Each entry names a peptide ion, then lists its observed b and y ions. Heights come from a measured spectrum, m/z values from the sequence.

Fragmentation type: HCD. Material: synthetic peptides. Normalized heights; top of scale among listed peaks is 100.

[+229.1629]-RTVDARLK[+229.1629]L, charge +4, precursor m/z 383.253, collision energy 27
(132.102, 3.0) [y_1]
(193.639, 4.0) [b_1²⁺]
(244.163, 2.0) [b_2²⁺]
(293.697, 1.0) [b_3²⁺]
(310.189, 6.0) [b_6³⁺]
(347.884, 1.0) [b_7³⁺]
(351.211, 89.0) [b_4²⁺]
(386.271, 2.0) [b_1]
(386.729, 2.0) [b_5²⁺]
(415.295, 100.0) [y_5²⁺]
(472.808, 26.0) [y_6²⁺]
(489.360, 7.0) [y_2]
(522.342, 5.0) [y_7²⁺]
(572.866, 3.0) [y_8²⁺]
(602.444, 2.0) [y_3]

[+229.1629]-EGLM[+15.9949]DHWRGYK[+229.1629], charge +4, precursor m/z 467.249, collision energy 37
(359.213, 51.0) [b_1]
(376.276, 28.0) [y_1]
(376.734, 13.0) [y_4²⁺]
(397.547, 8.0) [y_7³⁺]
(416.234, 100.0) [b_2]
(424.212, 2.0) [b_8³⁺]
(446.559, 2.0) [y_8³⁺]
(464.723, 2.0) [b_6²⁺]
(469.774, 94.0) [y_5²⁺]
(497.573, 1.0) [b_10³⁺]
(503.261, 1.0) [y_10³⁺]
(529.318, 71.0) [b_3]
(538.304, 86.0) [y_6²⁺]
(595.817, 50.0) [y_7²⁺]
(669.335, 5.0) [y_8²⁺]
(676.354, 3.0) [b_4]
(754.388, 2.0) [y_10²⁺]
(791.381, 6.0) [b_5]

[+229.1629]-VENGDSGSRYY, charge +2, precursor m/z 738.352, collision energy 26
(329.239, 13.3) [b_1]
(458.281, 13.3) [b_2]
(566.283, 26.7) [b_9²⁺]
(647.815, 13.3) [b_10²⁺]
(732.331, 100.0) [y_6]
(744.373, 100.0) [b_5]
(1018.422, 6.7) [y_9]
(1147.465, 13.3) [y_10]

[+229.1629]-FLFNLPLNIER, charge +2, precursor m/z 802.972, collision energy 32
(175.119, 65.0) [y_1]
(304.162, 6.0) [y_2]
(377.239, 72.0) [b_1]
(417.246, 5.0) [y_3]
(490.323, 55.0) [b_2]
(531.289, 6.0) [y_4]
(637.391, 32.0) [b_3]
(644.373, 2.0) [y_5]
(741.425, 61.0) [y_6]
(751.434, 56.0) [b_4]
(854.509, 21.0) [y_7]
(864.518, 100.0) [b_5]
(961.571, 2.0) [b_6]
(968.552, 38.0) [y_8]
(1074.655, 13.0) [b_7]
(1115.621, 61.0) [y_9]
(1188.698, 19.0) [b_8]
(1228.705, 58.0) [y_10]
(1301.782, 8.0) [b_9]
(1430.824, 25.0) [b_10]

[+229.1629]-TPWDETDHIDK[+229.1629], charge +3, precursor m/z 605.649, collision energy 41
(331.218, 56.0) [b_1]
(371.226, 15.0) [y_4²⁺]
(376.276, 88.0) [y_1]
(428.271, 1.0) [b_2]
(428.740, 2.0) [y_5²⁺]
(491.303, 100.0) [y_2]
(543.785, 2.0) [y_7²⁺]
(601.299, 3.0) [y_8²⁺]
(604.387, 66.0) [y_3]
(606.280, 3.0) [b_8²⁺]
(614.350, 18.0) [b_3]
(694.338, 2.0) [y_9²⁺]
(729.377, 55.0) [b_4]
(741.446, 15.0) [y_4]
(742.865, 4.0) [y_10²⁺]
(856.473, 5.0) [y_5]
(858.419, 16.0) [b_5]
(957.520, 3.0) [y_6]
(959.467, 5.0) [b_6]
(1074.494, 41.0) [b_7]
(1086.563, 1.0) [y_7]
(1201.590, 2.0) [y_8]
(1211.553, 2.0) [b_8]